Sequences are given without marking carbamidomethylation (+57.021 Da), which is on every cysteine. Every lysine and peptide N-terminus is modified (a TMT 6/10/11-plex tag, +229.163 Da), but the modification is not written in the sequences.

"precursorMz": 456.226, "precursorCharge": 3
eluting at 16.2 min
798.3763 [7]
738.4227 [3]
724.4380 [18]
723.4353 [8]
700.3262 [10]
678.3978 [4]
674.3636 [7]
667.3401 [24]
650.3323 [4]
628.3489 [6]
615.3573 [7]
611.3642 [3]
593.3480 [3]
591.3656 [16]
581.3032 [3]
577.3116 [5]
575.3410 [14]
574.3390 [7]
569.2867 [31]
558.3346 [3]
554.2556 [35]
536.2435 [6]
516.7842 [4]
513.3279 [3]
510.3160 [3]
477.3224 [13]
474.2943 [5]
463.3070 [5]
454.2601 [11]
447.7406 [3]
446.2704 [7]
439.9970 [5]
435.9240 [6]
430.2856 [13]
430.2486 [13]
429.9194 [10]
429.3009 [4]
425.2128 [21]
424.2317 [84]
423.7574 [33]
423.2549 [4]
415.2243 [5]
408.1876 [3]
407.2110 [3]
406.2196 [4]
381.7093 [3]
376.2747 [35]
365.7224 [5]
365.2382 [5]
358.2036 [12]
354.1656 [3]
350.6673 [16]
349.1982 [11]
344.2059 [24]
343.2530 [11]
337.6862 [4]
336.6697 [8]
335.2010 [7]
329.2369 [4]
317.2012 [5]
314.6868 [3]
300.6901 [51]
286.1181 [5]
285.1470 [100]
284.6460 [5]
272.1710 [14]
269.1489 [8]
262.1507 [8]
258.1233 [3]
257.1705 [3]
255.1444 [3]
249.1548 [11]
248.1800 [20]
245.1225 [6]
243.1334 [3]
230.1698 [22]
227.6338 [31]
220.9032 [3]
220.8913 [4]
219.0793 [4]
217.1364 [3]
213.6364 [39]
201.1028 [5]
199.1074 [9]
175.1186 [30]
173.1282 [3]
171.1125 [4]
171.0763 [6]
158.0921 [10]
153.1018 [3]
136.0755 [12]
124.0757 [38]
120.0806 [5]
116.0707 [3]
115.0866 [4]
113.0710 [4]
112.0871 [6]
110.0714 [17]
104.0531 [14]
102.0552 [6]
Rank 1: SHDMLEYSR [99%]
Calculated monoisotopic mass: 1365.6550 Da
Bonds covered: 8 of 8
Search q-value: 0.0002
Stretches of unproven order: none
Assignments:
102.0552  immonium E
104.0531  immonium M
110.0714  immonium H
112.0871  immonium R-NH3
136.0755  immonium Y
158.0921  y1-NH3+
175.1186  y1+
227.6338  b2++
230.1698  intact tag
245.1225  y2-NH3+
262.1507  y2+
285.1470  b3++
317.2012  b1+
350.6673  b4++
407.2110  b5++
408.1876  y3-NH3+
425.2128  y3+
454.2601  b2+
536.2435  y4-H2O+
554.2556  y4+
569.2867  b3+
667.3401  y5+
700.3262  b4+
798.3763  y6+

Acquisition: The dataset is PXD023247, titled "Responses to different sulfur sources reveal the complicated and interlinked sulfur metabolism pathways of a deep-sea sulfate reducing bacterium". Taxonomy: Oceanidesulfovibrio marinus. Conditions of this sample: run type: fraction series; strain: CS1; material: cells. Enzyme: trypsin. Setup: Q Exactive Plus, HCD.